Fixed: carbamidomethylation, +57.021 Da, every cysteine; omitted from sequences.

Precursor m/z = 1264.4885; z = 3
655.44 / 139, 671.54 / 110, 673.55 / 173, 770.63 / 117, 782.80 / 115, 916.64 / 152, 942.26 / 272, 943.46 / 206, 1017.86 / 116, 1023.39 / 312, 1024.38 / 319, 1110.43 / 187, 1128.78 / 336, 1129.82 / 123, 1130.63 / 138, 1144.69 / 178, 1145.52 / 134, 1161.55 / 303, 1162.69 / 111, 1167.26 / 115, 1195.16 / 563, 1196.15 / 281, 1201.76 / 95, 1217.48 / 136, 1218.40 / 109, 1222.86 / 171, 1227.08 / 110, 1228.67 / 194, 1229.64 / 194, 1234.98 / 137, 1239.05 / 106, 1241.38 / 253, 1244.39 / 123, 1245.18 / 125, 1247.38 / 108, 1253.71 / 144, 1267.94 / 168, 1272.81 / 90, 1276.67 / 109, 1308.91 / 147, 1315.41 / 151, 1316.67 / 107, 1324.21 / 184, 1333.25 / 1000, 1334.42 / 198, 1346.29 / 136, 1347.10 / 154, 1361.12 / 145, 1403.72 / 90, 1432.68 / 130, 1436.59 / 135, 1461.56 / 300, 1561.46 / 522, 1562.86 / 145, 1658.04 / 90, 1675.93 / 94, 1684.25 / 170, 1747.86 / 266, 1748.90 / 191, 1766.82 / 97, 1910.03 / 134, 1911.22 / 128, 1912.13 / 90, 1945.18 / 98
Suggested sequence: unassigned
Measured neutral mass: 3790.444 Da

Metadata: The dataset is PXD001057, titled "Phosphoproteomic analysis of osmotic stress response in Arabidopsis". The sample analysed here came from Arabidopsis thaliana. Conditions of this sample: strain: Columbia-0; genotype: wild type; time: 10 d growth, 5 min treatment; medium: modified Murashige and Skoog liquid medium with 1% sucrose; extract: soluble fraction, phosphopeptides enriched by TiO2; fraction: SCX fraction 6. Mass spectrometer: LTQ Orbitrap. Expect fragment mass errors of up to 0.5 m/z.